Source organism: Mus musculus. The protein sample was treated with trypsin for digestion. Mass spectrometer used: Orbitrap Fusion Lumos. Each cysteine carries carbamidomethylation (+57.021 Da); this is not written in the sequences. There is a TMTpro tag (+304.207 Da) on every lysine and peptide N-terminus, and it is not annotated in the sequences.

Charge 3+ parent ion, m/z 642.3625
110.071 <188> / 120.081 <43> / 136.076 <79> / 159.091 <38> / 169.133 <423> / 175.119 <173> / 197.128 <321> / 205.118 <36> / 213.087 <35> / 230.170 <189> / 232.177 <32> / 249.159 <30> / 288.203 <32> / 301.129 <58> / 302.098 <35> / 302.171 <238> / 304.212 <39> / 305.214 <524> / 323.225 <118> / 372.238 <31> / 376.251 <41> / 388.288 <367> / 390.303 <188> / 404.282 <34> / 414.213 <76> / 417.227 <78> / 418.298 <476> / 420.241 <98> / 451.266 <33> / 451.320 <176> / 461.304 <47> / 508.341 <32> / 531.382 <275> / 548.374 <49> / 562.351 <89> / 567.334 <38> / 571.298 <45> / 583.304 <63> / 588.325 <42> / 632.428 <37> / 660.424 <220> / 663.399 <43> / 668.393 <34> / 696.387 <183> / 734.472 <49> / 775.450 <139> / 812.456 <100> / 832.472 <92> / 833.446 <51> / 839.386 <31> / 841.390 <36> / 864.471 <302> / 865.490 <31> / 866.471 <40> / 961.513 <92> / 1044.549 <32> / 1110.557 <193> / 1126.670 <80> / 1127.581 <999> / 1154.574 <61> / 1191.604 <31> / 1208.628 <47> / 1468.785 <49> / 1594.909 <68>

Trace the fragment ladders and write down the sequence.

Charge 3+ and m/z 642.3625 put the neutral mass of the precursor at 1924.066 Da.

y series, reading in from the C-terminus, initial value water plus a proton (19.018):
y2 205.118: +186.100 = a gap that may be S + V (this step gives no order)
y3 302.171: +97.053 = P
y4 734.472: +432.301 = K(+304.21)
From the final y ion to the whole peptide (MH+): 1190.60 = unidentified residues

b series, reading in from the N-terminus, initial value a proton (1.007):
b1 418.298: +417.291 = L/I with the terminal +304.21
b2 531.382: +113.084 = L/I
b3 660.424: +129.042 = E
b4 775.450: +115.026 = possibly D
b5 832.472: +57.022 = G
b6 961.513: +129.041 = E
b8 1191.604: +230.091 = a gap that may be E + T, or M + V (this step gives no order)

From these steps alone: LLE[gap 115.026]GE[gap 230.091]KP[gap 186.100]. L = Leu or Ile.

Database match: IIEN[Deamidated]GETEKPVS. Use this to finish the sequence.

115.026 = N[Deamidated] (calculated 115.027)
230.091 = TE (calculated 230.090)
186.100 = VS (calculated 186.100)
Calculated mass 1924.065 Da; observed 1924.066 Da.

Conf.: very strong, 99%
Fragment assignments:
205.118 → y2+
302.098 → internal EN[Deamidated]G
302.171 → y3+
305.214 → tag ion
390.303 → a1+
418.298 → b1+
531.382 → b2+
632.428 → a3+
660.424 → b3+
663.399 → internal TEK
734.472 → y4+
775.450 → b4+
812.456 → b9++
832.472 → b5+
961.513 → b6+
1044.549 → b7-H2O+
1191.604 → b8+